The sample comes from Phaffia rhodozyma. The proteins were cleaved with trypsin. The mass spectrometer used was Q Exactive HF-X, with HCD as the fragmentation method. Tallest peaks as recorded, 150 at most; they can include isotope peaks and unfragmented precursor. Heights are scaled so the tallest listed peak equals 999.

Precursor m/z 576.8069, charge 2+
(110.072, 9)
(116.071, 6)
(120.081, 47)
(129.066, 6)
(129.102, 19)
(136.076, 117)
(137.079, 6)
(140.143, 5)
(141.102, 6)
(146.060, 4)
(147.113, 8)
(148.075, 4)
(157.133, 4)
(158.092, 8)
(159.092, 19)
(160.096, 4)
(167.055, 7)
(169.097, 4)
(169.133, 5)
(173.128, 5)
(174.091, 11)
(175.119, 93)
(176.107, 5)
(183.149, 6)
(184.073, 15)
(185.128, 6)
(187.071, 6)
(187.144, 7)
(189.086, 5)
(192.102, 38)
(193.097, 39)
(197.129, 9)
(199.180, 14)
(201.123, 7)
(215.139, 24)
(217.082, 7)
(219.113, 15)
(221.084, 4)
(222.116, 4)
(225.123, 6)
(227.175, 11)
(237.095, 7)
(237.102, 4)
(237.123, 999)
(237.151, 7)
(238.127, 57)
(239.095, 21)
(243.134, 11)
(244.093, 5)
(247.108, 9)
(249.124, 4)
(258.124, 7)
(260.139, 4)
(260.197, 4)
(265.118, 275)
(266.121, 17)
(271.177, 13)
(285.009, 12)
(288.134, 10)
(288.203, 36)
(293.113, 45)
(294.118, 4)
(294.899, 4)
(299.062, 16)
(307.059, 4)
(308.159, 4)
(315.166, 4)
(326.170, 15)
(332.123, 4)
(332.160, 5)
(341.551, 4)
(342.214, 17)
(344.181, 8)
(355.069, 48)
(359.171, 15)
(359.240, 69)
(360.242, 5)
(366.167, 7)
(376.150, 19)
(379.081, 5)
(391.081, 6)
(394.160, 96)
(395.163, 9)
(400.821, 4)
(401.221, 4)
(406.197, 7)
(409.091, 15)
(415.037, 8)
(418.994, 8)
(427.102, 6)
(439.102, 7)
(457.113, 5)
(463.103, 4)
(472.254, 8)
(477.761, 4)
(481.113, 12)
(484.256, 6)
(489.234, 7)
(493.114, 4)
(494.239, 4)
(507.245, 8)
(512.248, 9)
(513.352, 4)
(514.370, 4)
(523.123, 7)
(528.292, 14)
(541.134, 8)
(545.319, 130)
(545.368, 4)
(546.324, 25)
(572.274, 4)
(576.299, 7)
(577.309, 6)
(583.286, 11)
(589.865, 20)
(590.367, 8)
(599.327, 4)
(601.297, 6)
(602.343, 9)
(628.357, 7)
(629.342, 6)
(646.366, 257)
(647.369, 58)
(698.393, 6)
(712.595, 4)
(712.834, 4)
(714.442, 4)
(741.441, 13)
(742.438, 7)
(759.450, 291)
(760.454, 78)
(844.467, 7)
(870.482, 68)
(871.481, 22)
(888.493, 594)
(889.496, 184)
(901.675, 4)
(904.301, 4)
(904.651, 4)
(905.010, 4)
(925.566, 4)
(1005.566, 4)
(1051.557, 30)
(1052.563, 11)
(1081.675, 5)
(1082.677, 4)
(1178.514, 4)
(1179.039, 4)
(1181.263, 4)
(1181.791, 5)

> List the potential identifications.
TYELTWAIR, 99%

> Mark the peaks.
- 136.076: imm. Y
- 137.079: imm. Y M+1
- 157.133: AI-CO internal
- 158.092: y1-NH3
- 159.092: imm. W
- 160.096: imm. W M+1
- 175.119: y1
- 185.128: AI internal
- 187.144: LT-CO internal
- 197.129: LT-H2O internal
- 215.139: LT internal
- 225.123: EL-H2O internal
- 237.123: a2
- 238.127: a2 M+1
- 243.134: EL internal
- 247.108: b2-H2O
- 258.124: WA internal
- 260.139: TW-CO internal
- 265.118: b2
- 266.121: b2 M+1
- 271.177: y2-NH3
- 288.134: TW internal
- 288.203: y2
- 293.113: YE internal
- 294.118: YE internal M+1
- 326.170: ELT-H2O internal
- 342.214: y3-NH3
- 344.181: ELT internal
- 359.171: TWA internal
- 359.240: y3
- 360.242: y3 M+1
- 366.167: a3
- 376.150: b3-H2O
- 394.160: b3
- 395.163: b3 M+1
- 401.221: LTW internal
- 406.197: YEL internal
- 472.254: LTWA internal
- 489.234: b4-H2O
- 507.245: b4
- 528.292: y4-NH3
- 545.319: y4
- 546.324: y4 M+1
- 628.357: y5-H2O
- 629.342: y5-NH3
- 646.366: y5
- 647.369: y5 M+1
- 741.441: y6-H2O
- 742.438: y6-H2O M+1
- 759.450: y6
- 760.454: y6 M+1
- 870.482: y7-H2O
- 871.481: y7-H2O M+1
- 888.493: y7
- 889.496: y7 M+1
- 1051.557: y8
- 1052.563: y8 M+1

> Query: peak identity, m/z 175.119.
The peak at m/z 175.119 belongs to y1, i.e. the last residue (R), charge 1+.

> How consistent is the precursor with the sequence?
A theoretical m/z of 576.8060 puts the error at +1.5 ppm.

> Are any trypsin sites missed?
Zero missed sites.